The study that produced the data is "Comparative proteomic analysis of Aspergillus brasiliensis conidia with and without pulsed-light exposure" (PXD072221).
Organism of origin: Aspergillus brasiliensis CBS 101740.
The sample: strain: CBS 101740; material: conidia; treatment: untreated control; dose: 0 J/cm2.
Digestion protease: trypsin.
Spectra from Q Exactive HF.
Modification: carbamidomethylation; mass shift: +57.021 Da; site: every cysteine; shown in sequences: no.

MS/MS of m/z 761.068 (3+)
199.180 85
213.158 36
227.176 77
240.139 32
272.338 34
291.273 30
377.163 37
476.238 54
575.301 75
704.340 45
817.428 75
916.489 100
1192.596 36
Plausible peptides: {"LIYVDDGILSFEVLEVVDDK": 0.90}
Modifications: none
Matched intensity: 87%
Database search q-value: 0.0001
Protein match: Pyruvate kinase (ASPBRDRAFT_29814, A0A1L9UMT3)
Position in protein: 156-175
Precursor neutral mass: 2280.182 Da
Stretches of unproven order: Y3-S10, F11-E12, D18-K20
Peak identities: {"199.180": "a2", "213.158": "VL internal", "227.176": "b2", "377.163": "y3", "476.238": "y4", "575.301": "y5", "704.340": "y6", "817.428": "y7", "916.489": "y8", "1192.596": "y10"}